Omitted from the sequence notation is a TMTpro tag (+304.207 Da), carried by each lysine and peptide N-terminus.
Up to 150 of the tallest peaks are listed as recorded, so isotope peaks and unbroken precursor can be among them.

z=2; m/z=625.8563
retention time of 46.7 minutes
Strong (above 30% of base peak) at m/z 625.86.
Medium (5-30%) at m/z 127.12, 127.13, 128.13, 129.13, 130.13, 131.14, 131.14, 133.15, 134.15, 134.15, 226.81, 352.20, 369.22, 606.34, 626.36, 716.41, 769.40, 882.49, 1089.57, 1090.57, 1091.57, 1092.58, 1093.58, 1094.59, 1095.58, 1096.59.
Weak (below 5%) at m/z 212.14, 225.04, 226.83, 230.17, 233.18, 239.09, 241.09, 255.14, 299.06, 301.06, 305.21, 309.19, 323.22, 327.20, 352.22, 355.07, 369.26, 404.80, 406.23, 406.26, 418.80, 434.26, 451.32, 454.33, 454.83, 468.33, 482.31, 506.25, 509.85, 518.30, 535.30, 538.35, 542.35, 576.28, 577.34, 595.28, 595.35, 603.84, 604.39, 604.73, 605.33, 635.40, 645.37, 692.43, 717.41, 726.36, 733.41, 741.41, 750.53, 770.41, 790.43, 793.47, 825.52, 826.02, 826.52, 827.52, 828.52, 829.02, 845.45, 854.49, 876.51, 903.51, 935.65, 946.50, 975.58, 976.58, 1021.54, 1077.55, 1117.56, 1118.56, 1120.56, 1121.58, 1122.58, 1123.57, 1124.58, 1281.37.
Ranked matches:
  TEAYIPPR: 0.99
Precursor mass error: -0.9 ppm
Share of listed intensity explained: 58%
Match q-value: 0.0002
Protein's organism: Bdellovibrio bacteriovorus
Measured neutral mass: 1249.698 Da
Assignments: [(625.86, "prec²⁺"), (134.15, "tag reporter"), (129.13, "tag reporter"), (133.15, "tag reporter"), (127.13, "tag reporter"), (769.40, "b(4)"), (128.13, "tag reporter"), (130.13, "tag reporter"), (127.12, "tag reporter"), (131.14, "tag reporter"), (352.20, "y(3)-NH3"), (134.15, "tag reporter"), (131.14, "tag reporter"), (369.22, "y(3)"), (882.49, "b(5)"), (626.36, "prec²⁺ isotope"), (716.41, "y(6)"), (606.34, "b(3)"), (535.30, "b(2)"), (255.14, "y(2)-NH3"), (305.21, "cleaved tag"), (845.45, "y(7)"), (741.41, "a(4)"), (406.26, "b(1)"), (854.49, "a(5)"), (482.31, "y(4)"), (645.37, "y(5)"), (770.41, "b(4) isotope"), (717.41, "y(6) isotope")]
Apparently also in the isolation window: KVVM[Oxidation]TGPSK, 3+, precursor 625.72. Ions: y(1) 451.32, y(2) 538.35, y(3) 635.40, y(4) 692.43, y(5) 793.47, b(3) 935.65

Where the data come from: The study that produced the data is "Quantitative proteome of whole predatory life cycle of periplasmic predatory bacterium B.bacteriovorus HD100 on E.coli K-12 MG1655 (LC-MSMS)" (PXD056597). Organism of origin: Bdellovibrio bacteriovorus HD100. Experimental condition: strain: HD100 and K-12 MG1655; material: cell pellet; genotype: wild type; medium: Ca/HEPES buffer. Digestion of the proteins employed trypsin. Mass spectrometer used: Orbitrap Fusion Lumos.